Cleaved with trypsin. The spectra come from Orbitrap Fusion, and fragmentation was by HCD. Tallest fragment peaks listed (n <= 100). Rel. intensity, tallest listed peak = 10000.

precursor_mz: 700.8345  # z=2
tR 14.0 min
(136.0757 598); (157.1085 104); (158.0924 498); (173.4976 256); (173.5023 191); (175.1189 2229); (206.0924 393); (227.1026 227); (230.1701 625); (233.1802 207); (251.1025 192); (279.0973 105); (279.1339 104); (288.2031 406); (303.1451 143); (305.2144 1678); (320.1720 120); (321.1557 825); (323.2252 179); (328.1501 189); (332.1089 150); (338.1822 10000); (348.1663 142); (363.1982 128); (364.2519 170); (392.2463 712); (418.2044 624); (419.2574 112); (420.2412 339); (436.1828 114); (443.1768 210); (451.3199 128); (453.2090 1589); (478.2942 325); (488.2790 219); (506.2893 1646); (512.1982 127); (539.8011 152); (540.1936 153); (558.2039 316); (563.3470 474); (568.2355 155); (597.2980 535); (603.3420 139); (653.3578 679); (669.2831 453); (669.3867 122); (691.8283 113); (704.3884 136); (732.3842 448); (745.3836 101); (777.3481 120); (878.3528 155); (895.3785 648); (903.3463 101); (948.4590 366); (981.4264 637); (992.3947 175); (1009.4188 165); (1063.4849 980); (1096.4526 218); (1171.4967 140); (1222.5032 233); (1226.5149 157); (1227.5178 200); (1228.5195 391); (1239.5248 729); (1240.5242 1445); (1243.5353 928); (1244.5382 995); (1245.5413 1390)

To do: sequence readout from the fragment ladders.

The precursor sits at m/z 700.8345 with charge 2+, so the neutral mass is 1399.654 Da.

y ions read from the C-terminal end; the starting point is water plus a proton (19.018):
y1 175.1189: +156.1011 = R
y2 338.1822: +163.0633 = Y
y3 453.2090: +115.0268 = D
y4 568.2355: +115.0265 = D
y5 669.2831: +101.0476 = T
y7 895.3785: +226.0954 = possibly E + P
y8 1009.4188: +114.0403 = N
Last y ion to whole peptide (MH+): 391.24 = S with the terminal +304.21

b series, N-terminal residue first, counted from a proton (1.007):
b1 392.2463: +391.2390 = S with the terminal +304.21
b2 506.2893: +114.0430 = N
b3 603.3420: +97.0527 = P
b4 732.3842: +129.0422 = E
b6 948.4590: +216.0748 = possibly D + T, or E + S
b7 1063.4849: +115.0259 = D
Taking water and the last b ion from MH+ leaves 319.17 = possibly R + Y

It matches (tmtpro)-SNPETDDYR, which is 1399.654 Da by calculation.

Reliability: confident, 99%
Fragment ions:
- 136.0757: imm Y
- 157.1085: y1-H2O
- 158.0924: y1-NH3
- 175.1189: y1
- 227.1026: int(PE)
- 251.1025: int(DY-CO)
- 279.0973: int(DY)
- 305.2144: tag ion
- 320.1720: y2-H2O
- 321.1557: y2-NH3
- 328.1501: int(PET)
- 332.1089: int(TDD)
- 338.1822: y2
- 364.2519: a1
- 392.2463: b1
- 436.1828: y3-NH3
- 443.1768: int(PETD)
- 453.2090: y3
- 478.2942: a2
- 488.2790: b2-H2O
- 506.2893: b2
- 558.2039: int(PETDD)
- 568.2355: y4
- 603.3420: b3
- 669.2831: y5
- 691.8283: precursor-H2O 2+
- 704.3884: a4
- 732.3842: b4
- 878.3528: y7-NH3
- 895.3785: y7
- 948.4590: b6
- 992.3947: y8-NH3
- 1009.4188: y8
- 1063.4849: b7